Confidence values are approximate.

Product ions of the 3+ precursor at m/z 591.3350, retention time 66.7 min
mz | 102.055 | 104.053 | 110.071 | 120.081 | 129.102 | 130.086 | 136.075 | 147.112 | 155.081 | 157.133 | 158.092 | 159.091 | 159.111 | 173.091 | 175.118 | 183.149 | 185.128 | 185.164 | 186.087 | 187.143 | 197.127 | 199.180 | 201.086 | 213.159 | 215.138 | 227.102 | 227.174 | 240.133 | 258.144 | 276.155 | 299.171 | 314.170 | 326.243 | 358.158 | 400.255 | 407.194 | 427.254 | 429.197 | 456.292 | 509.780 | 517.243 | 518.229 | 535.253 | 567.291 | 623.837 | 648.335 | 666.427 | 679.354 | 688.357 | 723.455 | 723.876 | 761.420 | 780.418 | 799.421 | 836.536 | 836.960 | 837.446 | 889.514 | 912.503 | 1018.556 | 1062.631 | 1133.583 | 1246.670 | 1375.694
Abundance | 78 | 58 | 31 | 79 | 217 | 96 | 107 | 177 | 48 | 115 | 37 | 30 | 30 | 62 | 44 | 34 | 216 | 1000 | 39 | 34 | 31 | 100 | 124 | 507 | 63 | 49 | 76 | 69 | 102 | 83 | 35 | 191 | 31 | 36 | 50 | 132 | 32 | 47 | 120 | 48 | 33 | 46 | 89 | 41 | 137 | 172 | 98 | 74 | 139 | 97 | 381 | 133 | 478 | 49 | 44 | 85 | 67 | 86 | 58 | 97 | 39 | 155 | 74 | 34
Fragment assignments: 147.11: y1 +K; 276.16: y2 +E; 407.19: y3 +M; 535.25: y4 +Q; 648.34: y5 +L; 761.42: y6 +I; 889.51: y7 +K; 1018.56: y8 +E; 509.78: y8²⁺; 1133.58: y9 +D; 567.29: y9²⁺; 1246.67: y10 +L; 623.84: y10²⁺; 688.36: y11²⁺ +E; 723.88: y12²⁺ +A; 780.42: y13²⁺ +L; 836.96: y14²⁺ +L; 213.16: b2 +VL; 326.24: b3 +L; 129.10: y1-H2O; 130.09: y1-NH3; 258.14: y2-H2O; 517.24: y4-H2O; 518.23: y4-NH3; 679.35: y11-H2O²⁺; 185.16: a2; 157.13: internal LA-CO; 173.09: internal AE-CO; 185.13: internal LA; 199.18: internal LL-CO; 201.09: internal AE; 227.17: internal LL; 314.17: internal LAE; 358.16: internal ELD; 427.25: internal LLAE; 429.20: internal AELD; 102.06: imm. E; 104.05: imm. M
Proposed sequence: VLLAELDEKILQMEK
Reliability: firm, 99%
Formula: C79H138N18O25S
Mass error: +1.7 ppm
Organism: Homo sapiens
Residues the ladder does not order: none

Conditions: Sample source (organism): Homo sapiens. Sample details: material: ejaculated spermatozoa. Protease used: trypsin. Tandem mass spectra were obtained by HCD.